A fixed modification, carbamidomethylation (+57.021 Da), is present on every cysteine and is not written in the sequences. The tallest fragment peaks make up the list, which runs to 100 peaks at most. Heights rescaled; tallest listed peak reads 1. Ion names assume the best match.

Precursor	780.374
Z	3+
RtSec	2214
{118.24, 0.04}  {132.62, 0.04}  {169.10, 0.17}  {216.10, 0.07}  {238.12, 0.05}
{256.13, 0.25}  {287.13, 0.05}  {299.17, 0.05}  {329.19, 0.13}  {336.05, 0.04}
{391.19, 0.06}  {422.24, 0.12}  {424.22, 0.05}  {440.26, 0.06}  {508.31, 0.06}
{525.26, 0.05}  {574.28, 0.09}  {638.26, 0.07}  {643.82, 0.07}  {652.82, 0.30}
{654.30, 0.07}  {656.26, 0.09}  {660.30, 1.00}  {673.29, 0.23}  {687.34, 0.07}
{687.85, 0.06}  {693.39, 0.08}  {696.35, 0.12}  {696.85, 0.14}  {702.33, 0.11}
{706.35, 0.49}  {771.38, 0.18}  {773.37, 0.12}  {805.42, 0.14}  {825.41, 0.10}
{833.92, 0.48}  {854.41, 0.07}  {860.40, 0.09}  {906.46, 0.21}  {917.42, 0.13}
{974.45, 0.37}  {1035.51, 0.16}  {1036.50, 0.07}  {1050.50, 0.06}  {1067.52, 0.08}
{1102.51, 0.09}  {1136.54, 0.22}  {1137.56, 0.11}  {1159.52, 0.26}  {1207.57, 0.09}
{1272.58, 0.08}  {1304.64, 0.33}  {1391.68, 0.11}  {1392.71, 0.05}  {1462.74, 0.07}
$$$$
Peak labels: 216.10 (b2), 287.13 (b3), 299.17 (LGQ internal), 329.19 (y3), 508.31 (PPSIL internal), 574.28 (y5), 656.26 (b7-NH3), 673.29 (b7), 702.33 (y6), 773.37 (y7), 825.41 (y17-NH3²⁺), 833.92 (y17²⁺), 860.40 (y8), 917.42 (y9), 974.45 (y10), 1050.50 (b11-NH3), 1067.52 (b11), 1102.51 (y11), 1159.52 (y12)
Peptide: SQASGNQPPSILGQGGSAQNMGPR
Est. probability: 99%
Alternatives: none close
Chemical formula: C94H155N33O35S
Calculated mass: 2338.1084 Da
Intensity explained: 34%
Bond coverage: 13 of 23
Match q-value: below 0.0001
Source protein: Nuclear receptor coactivator 5 (NCOA5, Q9HCD5)
Residues the ladder does not order: S1-Q2, S4-Q7, P8-I11, N20-M21, G22-R24

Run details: Species of origin: Homo sapiens. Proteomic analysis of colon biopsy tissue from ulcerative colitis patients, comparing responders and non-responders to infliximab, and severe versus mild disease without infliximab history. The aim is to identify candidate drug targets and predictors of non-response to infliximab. Experimental condition: material: colon biopsy tissue; clinical group: severe ulcerative colitis; treatment: none (no infliximab history). Protease used: trypsin. Measured on Orbitrap Exploris 480 (HCD).